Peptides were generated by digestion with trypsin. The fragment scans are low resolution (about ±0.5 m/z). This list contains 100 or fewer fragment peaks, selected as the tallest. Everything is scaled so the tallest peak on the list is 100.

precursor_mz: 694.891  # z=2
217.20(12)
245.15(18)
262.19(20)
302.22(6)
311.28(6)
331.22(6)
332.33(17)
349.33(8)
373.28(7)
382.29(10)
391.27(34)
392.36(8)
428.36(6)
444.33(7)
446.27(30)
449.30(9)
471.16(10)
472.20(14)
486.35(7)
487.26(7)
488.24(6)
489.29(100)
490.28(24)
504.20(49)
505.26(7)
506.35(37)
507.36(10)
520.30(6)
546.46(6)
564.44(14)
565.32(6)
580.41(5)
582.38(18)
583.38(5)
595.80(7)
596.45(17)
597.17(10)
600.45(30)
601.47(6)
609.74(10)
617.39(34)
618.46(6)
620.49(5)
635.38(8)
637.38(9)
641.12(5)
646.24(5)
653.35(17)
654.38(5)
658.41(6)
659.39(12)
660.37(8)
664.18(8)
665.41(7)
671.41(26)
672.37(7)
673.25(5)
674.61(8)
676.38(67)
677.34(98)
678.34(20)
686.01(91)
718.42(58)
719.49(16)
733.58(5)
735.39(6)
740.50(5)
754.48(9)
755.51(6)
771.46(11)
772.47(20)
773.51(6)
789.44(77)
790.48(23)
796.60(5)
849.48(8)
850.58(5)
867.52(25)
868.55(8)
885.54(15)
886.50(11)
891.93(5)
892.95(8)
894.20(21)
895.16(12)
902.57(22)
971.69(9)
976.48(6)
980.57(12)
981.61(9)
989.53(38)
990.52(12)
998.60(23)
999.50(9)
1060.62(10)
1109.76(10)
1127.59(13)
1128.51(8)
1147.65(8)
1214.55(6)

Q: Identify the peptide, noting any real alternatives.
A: GIASASLATLLESR (prob. 99%)

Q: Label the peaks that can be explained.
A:
245.15 y2-NH3
262.19 y2
311.28 b4-H2O
373.28 y3-H2O
382.29 b5-H2O
391.27 y3
392.36 y3 isotope
504.20 y4
505.26 y4 isotope
582.38 b7-H2O
583.38 b7-H2O isotope
600.45 b7
601.47 b7 isotope
617.39 y5
618.46 y5 isotope
653.35 b8-H2O
654.38 b8-H2O isotope
671.41 b8
672.37 b8 isotope
686.01 prec-H2O++
718.42 y6
719.49 y6 isotope
754.48 b9-H2O
771.46 y7-H2O
772.47 b9
773.51 b9 isotope
789.44 y7
790.48 y7 isotope
867.52 b10-H2O
868.55 b10-H2O isotope
885.54 b10
886.50 b10 isotope
902.57 y8
980.57 b11-H2O
981.61 b11-H2O isotope
989.53 y9
990.52 y9 isotope
998.60 b11
999.50 b11 isotope
1060.62 y10
1127.59 b12
1128.51 b12 isotope
1147.65 y11
1214.55 b13

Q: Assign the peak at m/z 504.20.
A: The annotation at m/z 504.20 is y4, which stands for the last 4 residues (LESR), charge 1+.

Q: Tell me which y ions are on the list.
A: y2, y3, y4, y5, y6, y7, y8, y9, y10 and y11.

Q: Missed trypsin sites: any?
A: Zero.